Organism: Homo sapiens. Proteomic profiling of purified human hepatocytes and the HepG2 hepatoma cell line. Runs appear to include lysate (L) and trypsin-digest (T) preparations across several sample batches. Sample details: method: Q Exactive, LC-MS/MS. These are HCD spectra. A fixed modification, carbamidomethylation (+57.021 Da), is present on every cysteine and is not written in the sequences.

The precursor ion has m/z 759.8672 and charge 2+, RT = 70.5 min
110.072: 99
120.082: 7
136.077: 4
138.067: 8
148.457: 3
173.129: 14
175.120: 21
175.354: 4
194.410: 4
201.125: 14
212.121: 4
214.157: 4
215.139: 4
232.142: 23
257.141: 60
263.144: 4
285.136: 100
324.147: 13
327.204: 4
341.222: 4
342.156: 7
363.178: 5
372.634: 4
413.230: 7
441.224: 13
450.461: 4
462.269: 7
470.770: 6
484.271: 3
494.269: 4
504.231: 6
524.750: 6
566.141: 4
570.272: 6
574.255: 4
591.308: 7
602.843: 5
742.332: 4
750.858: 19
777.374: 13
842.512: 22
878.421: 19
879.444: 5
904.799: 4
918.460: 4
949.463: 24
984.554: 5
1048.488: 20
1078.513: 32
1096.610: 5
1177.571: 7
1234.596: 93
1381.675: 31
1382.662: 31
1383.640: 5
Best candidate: HFGVEATGEESSIR
ID confidence: firm
Alternative assignments: -
PTMs: none
Calculated mass: 1517.7110 Da
Source protein: NADPH--cytochrome P450 reductase (POR, P16435)
Residues: 230-243
Protein's organism: Homo sapiens
Measured neutral mass: 1517.720 Da
Residues whose order the peaks leave open: G8-E9, S11-I13
Annotation:
| m/z | ion |
|---|---|
| 285.136 | b2 |
| 110.072 | immonium H |
| 1234.596 | y12 |
| 257.141 | a2 |
| 1078.513 | y10 |
| 1381.675 | y13 |
| 949.463 | y9 |
| 175.120 | y1 |
| 878.421 | y8 |
| 750.858 | prec-H2O^2 |
| 201.125 | int SI |
| 173.129 | int SI-CO |
| 324.147 | b3-H2O |
| 777.374 | y7 |
| 441.224 | b4 |
| 462.269 | y4 |
| 120.082 | immonium F |
| 1177.571 | y11 |
| 591.308 | y5 |
| 413.230 | a4 |
| 342.156 | b3 |
| 570.272 | b5 |